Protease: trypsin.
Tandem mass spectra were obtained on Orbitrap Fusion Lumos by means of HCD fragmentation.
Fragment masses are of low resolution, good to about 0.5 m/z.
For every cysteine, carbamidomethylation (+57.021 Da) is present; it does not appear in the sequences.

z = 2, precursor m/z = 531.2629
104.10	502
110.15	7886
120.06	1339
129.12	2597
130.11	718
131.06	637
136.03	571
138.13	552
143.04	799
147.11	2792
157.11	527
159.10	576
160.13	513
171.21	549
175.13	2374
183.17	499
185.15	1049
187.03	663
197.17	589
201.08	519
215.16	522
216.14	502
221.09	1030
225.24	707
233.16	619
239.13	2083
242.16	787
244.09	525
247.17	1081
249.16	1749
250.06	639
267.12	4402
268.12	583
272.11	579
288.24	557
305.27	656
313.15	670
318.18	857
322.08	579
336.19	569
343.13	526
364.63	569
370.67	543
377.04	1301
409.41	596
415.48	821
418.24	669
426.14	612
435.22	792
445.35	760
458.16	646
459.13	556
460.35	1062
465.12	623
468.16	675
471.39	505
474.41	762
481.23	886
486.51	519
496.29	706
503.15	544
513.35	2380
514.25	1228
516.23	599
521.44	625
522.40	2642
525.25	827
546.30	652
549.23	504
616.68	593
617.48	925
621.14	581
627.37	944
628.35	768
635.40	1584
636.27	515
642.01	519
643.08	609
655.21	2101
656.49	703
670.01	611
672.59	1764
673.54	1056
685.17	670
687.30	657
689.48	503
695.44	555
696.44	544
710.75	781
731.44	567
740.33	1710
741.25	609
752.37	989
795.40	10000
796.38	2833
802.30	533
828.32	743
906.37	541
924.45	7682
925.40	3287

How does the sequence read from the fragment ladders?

The 2+ precursor ion, m/z 531.2629, has neutral mass 1060.511 Da.

With water plus a proton (19.018) as the starting point, the y ladder from the C-terminus reads:
y1 175.13: +156.11 = R
y3 435.22: +260.09 = a gap that may be E + M, or F + L/I, or L/I + M(+15.99), or P + Y (this step gives no order)
y5 635.40: +200.18 = a gap that may be A + E, or L/I + S, or T + V (this step gives no order)
y6 795.40: +160.00 = C(+57.02)
y7 924.45: +129.05 = E
Between the last y ion and the whole peptide (MH+): 137.07 = H

The b series is read from the N-terminus and starts from a proton (1.007):
b2 267.12: +266.11 = a gap that may be E + H (this step gives no order)
b? 627.37: +360.25 = an open gap
b? 740.33: +112.96 = L/I
The gap from the last b ion to the whole peptide (MH+, less water) is 303.18, which corresponds to a gap that may be F + R, or M(+15.99) + R (this step gives no order)

Across the two ladders, b 740.33 to the complement of y 175.13: 147.07 = F

Partial sequence: HEC[gap 200.18]LFR. L is written for L/I.

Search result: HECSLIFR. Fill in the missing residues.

SL accounts for the 200.18 gap (calc. 200.116).
Calculated mass 1060.512 Da; observed 1060.511 Da.

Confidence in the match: very high, 99%
Assigned peaks: immonium F (120.06), y1-H2O (157.11), y1 (175.13), a2 (239.13), b2-H2O (249.16), b2 (267.12), y5++ (318.18), y3-NH3 (418.24), y3 (435.22), precursor-H2O++ (522.40), y5-H2O (617.48), b5 (627.37), y5 (635.40), y5 isotope (636.27), b6 (740.33), b6 isotope (741.25), y6 (795.40), y6 isotope (796.38), y7 (924.45), y7 isotope (925.40)